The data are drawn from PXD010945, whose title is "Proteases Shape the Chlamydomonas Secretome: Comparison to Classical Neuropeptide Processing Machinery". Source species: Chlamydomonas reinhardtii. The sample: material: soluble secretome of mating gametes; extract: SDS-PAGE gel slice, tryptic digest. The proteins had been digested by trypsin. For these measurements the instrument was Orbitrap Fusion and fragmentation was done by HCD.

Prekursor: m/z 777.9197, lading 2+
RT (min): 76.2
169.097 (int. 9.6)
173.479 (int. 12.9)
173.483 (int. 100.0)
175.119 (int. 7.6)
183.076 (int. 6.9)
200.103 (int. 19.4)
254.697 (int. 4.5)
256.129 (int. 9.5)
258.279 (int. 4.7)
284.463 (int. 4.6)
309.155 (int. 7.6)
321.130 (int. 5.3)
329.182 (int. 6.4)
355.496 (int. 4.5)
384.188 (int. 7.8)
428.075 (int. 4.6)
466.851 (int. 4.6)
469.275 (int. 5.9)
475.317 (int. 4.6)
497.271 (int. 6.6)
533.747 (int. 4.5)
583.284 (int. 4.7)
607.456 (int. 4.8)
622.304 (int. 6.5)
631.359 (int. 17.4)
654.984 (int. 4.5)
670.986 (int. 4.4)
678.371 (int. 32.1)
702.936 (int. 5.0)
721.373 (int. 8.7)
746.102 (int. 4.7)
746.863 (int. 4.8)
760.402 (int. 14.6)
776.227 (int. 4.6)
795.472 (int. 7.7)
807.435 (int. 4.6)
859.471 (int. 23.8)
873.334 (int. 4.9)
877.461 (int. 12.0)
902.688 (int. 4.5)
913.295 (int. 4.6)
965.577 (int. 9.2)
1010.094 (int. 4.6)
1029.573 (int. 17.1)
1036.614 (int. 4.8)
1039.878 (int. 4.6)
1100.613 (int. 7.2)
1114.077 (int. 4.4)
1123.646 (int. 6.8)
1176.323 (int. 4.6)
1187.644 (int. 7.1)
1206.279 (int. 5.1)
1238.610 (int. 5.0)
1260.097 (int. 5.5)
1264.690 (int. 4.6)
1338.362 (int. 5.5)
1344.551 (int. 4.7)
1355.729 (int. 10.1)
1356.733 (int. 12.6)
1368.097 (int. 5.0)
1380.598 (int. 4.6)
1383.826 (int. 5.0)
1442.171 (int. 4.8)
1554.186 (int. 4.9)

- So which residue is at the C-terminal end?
  R = arginine.

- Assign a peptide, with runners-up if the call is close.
  AQPASAGIVEPLM[Oxidation]VR
Assignment confidence: confident

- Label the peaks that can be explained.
  175.119 → y1
183.076 → b2-NH3
200.103 → b2
256.129 → internal-PAS
329.182 → internal-SAGI
384.188 → internal-QPAS
497.271 → internal-PASAGI
583.284 → b7
631.359 → y5
678.371 → y13²⁺
760.402 → y6
795.472 → y7-CH4SO
859.471 → y7
965.577 → y9-CH4SO
1029.573 → y9
1036.614 → y10-CH4SO
1100.613 → y10
1123.646 → y11-CH4SO
1187.644 → y11
1355.729 → y13
1356.733 → y13 13C

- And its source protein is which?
  Uroporphyrinogen decarboxylase (CHLRE_02g076300v5, A0A2K3E068), residues 35 to 49.